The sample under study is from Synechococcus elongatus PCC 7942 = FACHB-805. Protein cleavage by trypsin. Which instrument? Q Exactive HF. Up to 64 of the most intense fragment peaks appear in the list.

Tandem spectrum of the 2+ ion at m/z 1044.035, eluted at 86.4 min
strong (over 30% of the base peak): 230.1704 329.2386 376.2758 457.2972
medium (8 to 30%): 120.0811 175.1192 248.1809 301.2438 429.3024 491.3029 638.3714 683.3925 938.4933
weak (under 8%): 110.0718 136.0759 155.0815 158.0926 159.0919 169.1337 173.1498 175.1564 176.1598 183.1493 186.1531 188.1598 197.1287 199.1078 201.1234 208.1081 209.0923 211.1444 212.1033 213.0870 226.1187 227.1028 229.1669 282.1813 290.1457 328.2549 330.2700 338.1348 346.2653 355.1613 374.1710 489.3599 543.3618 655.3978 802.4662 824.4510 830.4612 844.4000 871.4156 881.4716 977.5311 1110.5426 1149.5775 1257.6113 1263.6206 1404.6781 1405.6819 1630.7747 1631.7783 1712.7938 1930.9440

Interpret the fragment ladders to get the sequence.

Precursor at m/z 1044.035 and 2+, hence neutral mass 2086.055 Da.

y series (read from the C-terminus; start 19.018, water plus a proton):
y1 376.2758: +357.2580 = K(+229.16)
y2 491.3029: +115.0271 = D
y3 638.3714: +147.0685 = F
y4 824.4510: +186.0796 = W
y5 881.4716: +57.0206 = G
y6 938.4933: +57.0217 = G
y8 1110.5426: +172.0493 = a gap that may be D + G (this step gives no order)
y9 1257.6113: +147.0687 = F
y10 1404.6781: +147.0668 = F
y12 1630.7747: +226.0966 = a gap that may be E + P (this step gives no order)
Interval from the last y ion to the full peptide (MH+): 456.29 = a gap that may be A + R, or L/I + N, or Q + V, after taking off the terminal +229.16 (this step gives no order)

From the N-terminus, the b series, with one proton (1.007) as its origin:
b1 329.2386: +328.2313 = V with the terminal +229.16
b2 457.2972: +128.0586 = Q
b4 683.3925: +226.0953 = a gap that may be E + P (this step gives no order)
b5 830.4612: +147.0687 = F
b6 977.5311: +147.0699 = F
b8 1149.5775: +172.0464 = a gap that may be D + G (this step gives no order)
b 1263.6206: +114.0431 = maybe N, or G + G

These steps get as far as (+229.16)-VQ[gap 226.0953]FF[gap 172.0464]GGWFDK(+229.16), leaving the gaps open.

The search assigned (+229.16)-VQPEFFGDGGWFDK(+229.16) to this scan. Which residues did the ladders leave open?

226.0953 Da is PE, whose residues add up to 226.095.
172.0464 Da is GD, whose residues add up to 172.048.
Total: 2086.057 Da calculated, 2086.055 Da from the precursor.

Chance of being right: 99%
Peak identities: imm F 120.0811 | imm W 159.0919 | int. PE-28 199.1078 | int. PE-18 209.0923 | int. QP 226.1187 | int. PE 227.1028 | whole tag 230.1704 | a1 301.2438 | b1 329.2386 | int. QPE 355.1613 | int. PEF 374.1710 | y1 376.2758 | a2 429.3024 | b2 457.2972 | y2 491.3029 | y3 638.3714 | a4 655.3978 | b4 683.3925 | a5 802.4662 | y4 824.4510 | b5 830.4612 | y5 881.4716 | y6 938.4933 | b6 977.5311 | y8 1110.5426 | b8 1149.5775 | y9 1257.6113 | b10 1263.6206 | y10 1404.6781 | y10 13C 1405.6819 | y12 1630.7747 | y12 13C 1631.7783